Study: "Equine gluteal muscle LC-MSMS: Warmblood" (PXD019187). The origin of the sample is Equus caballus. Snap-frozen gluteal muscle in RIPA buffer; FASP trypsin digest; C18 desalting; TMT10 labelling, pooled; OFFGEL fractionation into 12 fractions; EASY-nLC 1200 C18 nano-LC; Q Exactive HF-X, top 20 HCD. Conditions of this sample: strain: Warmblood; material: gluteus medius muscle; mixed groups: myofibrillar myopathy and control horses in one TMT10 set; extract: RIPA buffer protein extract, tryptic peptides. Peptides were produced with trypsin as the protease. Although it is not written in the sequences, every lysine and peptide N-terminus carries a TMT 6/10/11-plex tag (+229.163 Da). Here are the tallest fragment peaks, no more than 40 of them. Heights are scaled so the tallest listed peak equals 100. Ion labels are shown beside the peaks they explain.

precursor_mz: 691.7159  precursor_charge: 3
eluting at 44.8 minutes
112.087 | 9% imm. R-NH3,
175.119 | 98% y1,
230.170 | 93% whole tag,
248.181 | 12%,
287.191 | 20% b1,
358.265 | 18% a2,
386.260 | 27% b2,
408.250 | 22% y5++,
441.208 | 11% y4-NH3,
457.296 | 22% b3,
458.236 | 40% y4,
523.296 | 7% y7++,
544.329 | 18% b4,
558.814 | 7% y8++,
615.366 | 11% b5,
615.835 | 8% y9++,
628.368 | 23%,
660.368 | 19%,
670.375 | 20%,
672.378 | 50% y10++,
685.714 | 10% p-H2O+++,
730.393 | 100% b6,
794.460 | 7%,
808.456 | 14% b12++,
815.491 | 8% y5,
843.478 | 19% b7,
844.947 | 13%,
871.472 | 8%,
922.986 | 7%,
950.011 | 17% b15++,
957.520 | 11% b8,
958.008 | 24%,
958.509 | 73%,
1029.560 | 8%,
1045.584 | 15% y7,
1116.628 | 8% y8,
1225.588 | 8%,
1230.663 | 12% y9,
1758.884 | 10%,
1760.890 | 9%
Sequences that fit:
1. GVASADLNATEKPADR (0.99)
Modifications: only the fixed ones | Intensity explained: 74% | Bonds covered: 12 of 15 | Observed mass: 2072.126 Da | Stretches of unproven order: T10-E11, P13-D15